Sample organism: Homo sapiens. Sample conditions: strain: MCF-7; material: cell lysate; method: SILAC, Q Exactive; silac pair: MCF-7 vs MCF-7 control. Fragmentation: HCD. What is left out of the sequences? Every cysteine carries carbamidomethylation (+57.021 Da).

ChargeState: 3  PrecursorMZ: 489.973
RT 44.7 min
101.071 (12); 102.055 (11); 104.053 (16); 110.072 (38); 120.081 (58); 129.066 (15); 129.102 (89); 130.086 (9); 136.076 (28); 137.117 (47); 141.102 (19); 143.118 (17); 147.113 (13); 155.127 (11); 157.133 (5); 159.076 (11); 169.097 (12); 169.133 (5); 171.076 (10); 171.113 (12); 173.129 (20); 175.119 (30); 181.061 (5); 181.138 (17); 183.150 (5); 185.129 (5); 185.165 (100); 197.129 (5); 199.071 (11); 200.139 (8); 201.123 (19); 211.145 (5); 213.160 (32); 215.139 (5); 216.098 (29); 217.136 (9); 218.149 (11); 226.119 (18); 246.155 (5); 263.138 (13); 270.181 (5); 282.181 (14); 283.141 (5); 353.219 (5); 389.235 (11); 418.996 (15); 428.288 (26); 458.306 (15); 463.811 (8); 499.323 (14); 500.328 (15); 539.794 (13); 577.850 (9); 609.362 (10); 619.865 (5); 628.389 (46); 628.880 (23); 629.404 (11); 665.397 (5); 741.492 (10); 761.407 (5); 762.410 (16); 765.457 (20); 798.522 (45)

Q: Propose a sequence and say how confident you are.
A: LVTGGNKGIGLAIVR
ID confidence: very high

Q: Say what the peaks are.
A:
y1: 175.119
a2: 185.165
b2: 213.160
internal-TGG: 216.098
b4-H2O: 353.219
y4: 458.306
y9^2: 463.811
y12^2: 577.850
y13-NH3^2: 619.865
y13^2: 628.389
y7: 741.492
y8: 798.522

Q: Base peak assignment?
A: At m/z 185.165: a2, corresponding to the first 2 residues (LV), charge 1+, minus CO.